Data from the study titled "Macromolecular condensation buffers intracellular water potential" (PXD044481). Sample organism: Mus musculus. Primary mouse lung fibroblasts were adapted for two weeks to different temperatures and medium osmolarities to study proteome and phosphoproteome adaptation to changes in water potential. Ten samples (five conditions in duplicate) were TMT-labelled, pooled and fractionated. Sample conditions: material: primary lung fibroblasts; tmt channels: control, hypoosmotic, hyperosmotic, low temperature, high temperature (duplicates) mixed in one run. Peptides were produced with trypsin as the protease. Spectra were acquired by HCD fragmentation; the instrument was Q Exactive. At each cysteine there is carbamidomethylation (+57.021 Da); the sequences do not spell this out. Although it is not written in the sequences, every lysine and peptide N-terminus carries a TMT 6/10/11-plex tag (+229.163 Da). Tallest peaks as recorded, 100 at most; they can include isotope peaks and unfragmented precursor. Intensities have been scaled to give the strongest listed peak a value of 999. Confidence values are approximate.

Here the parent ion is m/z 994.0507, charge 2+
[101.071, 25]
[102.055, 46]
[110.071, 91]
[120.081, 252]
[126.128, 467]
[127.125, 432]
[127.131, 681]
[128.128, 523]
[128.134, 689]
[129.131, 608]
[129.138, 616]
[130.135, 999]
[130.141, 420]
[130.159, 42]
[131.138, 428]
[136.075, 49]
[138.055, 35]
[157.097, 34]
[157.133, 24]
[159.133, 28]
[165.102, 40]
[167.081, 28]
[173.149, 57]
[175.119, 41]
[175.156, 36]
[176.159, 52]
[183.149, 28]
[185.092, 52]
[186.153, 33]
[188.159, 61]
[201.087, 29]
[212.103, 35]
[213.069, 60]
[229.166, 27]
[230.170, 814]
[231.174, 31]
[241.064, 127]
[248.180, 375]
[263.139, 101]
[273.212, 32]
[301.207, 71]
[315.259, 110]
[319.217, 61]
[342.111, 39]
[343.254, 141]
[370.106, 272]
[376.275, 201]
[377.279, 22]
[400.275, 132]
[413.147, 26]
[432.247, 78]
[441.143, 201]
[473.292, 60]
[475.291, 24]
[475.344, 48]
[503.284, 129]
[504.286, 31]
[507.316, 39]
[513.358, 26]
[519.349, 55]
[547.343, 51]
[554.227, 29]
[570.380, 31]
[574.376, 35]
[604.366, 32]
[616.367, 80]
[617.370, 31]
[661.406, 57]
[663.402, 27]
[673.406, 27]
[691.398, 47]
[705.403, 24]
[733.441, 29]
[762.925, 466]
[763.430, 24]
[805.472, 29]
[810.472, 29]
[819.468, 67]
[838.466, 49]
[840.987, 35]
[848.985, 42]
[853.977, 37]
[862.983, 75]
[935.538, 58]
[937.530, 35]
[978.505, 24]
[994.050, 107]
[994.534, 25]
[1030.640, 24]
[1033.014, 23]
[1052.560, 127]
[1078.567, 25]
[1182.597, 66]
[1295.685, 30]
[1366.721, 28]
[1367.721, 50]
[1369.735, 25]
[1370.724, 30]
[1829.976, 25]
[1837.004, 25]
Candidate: LGFGSFVDKDISPF
Confidence: very high
PTMs: only the fixed ones; Monoisotopic mass: 1986.0868 Da; Error: +0.0 ppm; Backbone bonds with an ion: 11 of 13; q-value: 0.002; Observed mass: 1986.087 Da; Specificity: one end was not made by the enzyme; Order not fixed by the main ion series: K9-D10, P13-F14
Peak labels: immonium F 120.081, reporter ion 126.128, reporter ion 127.125, reporter ion 127.131, reporter ion 128.128, reporter ion 128.134, reporter ion 129.131, reporter ion 129.138, reporter ion 130.135, reporter ion 130.141, reporter ion 131.138, intact tag 230.170, intact tag isotope 231.174, y(2) 263.139, a(1) 315.259, b(1) 343.254, b(2) 400.275, a(3) 519.349, b(3) 547.343, b(4) 604.366, a(5) 663.402, int KDIS 673.406, b(5) 691.398, b(10)++ 762.925, b(10)++ isotope 763.430, a(6) 810.472, b(11)++ 819.468, b(6) 838.466, b(12)-H2O++ 853.977, b(12)++ 862.983, y(6) 935.538, b(7) 937.530, parent++ 994.050, b(8) 1052.560